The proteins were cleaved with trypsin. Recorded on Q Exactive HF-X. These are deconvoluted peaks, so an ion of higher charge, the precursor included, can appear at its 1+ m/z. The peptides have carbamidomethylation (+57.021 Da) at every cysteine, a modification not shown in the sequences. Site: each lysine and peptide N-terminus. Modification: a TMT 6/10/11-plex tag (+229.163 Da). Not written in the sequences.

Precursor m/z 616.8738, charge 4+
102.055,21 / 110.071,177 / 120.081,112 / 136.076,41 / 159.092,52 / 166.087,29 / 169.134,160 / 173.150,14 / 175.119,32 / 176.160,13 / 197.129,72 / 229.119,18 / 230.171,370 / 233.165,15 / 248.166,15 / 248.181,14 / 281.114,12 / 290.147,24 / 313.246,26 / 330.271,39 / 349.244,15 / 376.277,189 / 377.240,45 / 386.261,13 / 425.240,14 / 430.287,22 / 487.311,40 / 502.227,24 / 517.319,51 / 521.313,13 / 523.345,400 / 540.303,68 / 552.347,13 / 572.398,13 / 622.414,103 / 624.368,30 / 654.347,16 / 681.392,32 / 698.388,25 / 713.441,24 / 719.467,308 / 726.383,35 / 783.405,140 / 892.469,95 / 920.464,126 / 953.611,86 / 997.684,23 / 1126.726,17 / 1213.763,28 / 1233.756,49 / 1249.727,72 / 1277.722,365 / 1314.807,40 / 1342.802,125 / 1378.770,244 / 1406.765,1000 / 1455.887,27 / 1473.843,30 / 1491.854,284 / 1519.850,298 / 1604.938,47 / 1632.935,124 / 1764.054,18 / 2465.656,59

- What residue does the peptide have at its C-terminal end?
  Lysine (K)

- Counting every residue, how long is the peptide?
  The peptide is 14 residues long.

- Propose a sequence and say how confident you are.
  FYWGHKEILIPVFK
Chance of being right: 99%

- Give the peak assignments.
  Imm-E = 102.055, Imm-H = 110.071, Imm-F = 120.081, Imm-Y = 136.076, Imm-W = 159.092, internal PV-CO = 169.134, internal PV = 197.129, whole tag = 230.171, a1 = 349.244, y1 = 376.277, b1 = 377.240, internal KE = 487.311, y2 = 523.345, b2 = 540.303, internal GHK = 552.347, y3 = 622.414, internal HKE = 624.368, internal GHKE = 681.392, a3 = 698.388, y4 = 719.467, b3 = 726.383, b4 = 783.405, a5 = 892.469, b5 = 920.464, a6 = 1249.727, b6 = 1277.722, a7 = 1378.770, b7 = 1406.765, a8 = 1491.854, b8 = 1519.850, a9 = 1604.938, b9 = 1632.935

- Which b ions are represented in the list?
  b1, b2, b3, b4, b5, b6, b7, b8 and b9.

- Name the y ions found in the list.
  y1, y2, y3 and y4.

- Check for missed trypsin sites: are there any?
  1: after K6.